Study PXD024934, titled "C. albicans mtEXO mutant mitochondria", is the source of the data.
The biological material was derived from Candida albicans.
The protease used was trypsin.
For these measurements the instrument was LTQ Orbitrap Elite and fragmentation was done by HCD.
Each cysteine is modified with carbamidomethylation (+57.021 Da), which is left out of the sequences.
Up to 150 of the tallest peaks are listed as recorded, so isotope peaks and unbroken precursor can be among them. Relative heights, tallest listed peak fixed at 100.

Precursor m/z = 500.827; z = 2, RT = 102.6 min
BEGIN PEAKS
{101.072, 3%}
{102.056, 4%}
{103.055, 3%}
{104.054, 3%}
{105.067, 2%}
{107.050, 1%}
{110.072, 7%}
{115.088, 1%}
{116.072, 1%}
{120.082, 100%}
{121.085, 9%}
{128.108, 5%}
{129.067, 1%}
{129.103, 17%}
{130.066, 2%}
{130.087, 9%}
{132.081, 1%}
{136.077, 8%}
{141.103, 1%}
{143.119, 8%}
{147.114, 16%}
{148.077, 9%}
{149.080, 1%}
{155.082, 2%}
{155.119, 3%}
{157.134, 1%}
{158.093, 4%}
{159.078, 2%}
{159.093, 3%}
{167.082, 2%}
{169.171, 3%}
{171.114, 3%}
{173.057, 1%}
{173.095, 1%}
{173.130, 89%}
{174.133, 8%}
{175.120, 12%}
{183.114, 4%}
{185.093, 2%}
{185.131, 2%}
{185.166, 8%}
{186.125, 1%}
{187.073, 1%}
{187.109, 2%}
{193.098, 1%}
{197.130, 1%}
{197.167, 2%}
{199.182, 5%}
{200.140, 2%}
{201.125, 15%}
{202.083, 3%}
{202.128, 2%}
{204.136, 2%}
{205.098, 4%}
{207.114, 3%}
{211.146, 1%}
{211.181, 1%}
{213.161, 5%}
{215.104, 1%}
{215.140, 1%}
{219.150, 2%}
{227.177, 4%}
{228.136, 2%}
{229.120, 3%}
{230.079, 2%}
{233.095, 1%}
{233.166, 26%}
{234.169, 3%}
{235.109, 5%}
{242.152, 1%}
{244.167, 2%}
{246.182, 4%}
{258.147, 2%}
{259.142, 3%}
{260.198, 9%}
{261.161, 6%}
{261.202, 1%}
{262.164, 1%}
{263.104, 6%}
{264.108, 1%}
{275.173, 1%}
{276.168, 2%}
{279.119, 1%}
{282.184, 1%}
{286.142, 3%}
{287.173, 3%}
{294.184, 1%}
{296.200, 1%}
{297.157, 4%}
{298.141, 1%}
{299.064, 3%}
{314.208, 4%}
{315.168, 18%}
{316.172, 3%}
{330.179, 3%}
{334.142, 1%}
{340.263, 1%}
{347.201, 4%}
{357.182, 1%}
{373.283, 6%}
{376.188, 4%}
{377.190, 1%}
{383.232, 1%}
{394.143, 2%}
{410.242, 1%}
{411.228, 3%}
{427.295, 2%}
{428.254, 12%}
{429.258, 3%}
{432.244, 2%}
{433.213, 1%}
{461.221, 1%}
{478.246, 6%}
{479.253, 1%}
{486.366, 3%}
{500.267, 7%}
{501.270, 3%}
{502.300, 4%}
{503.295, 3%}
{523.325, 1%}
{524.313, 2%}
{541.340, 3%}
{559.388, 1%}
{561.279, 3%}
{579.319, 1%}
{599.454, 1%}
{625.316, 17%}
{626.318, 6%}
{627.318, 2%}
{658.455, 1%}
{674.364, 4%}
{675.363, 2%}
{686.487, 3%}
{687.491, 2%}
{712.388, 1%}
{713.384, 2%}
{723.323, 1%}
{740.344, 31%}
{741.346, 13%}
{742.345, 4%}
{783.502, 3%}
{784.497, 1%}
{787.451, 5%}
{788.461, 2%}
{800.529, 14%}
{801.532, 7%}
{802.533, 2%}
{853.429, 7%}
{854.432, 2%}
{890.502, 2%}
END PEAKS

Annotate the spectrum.
147.11 (y(1) +K), 260.20 (y(2) +L), 373.28 (y(3) +I), 486.37 (y(4) +L), 599.45 (y(5) +L), 686.49 (y(6) +S), 800.53 (y(7) +N), 201.13 (b(2) +SI), 315.17 (b(3) +N), 129.10 (y(1)-18), 130.09 (y(1)-17), 783.50 (y(7)-17), 183.11 (b(2)-18), 297.16 (b(3)-18), 298.14 (b(3)-17), 173.13 (a(2)), 287.17 (a(3)), 296.20 (SLL-18 internal), 314.21 (SLL internal), 340.26 (LLI internal), 427.30 (SLLI internal), 428.25 (INSL internal), 174.13 (a(2) isotope), 202.13 (b(2) isotope), 261.20 (y(2) isotope), 316.17 (b(3) isotope), 429.26 (INSL internal isotope), 687.49 (y(6) isotope), 801.53 (y(7) isotope), 802.53 (y(7) 2nd isotope)

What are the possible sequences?
SINSLLILK, probability 99%
Probably co-isolated: FLDFMATR, 2+, precursor 500.75. Ions: 175.12 (y(1)), 261.16 (b(2)), 276.17 (y(2)), 376.19 (b(3)), 478.25 (y(4)), 625.32 (y(5)), 740.34 (y(6)), 853.43 (y(7))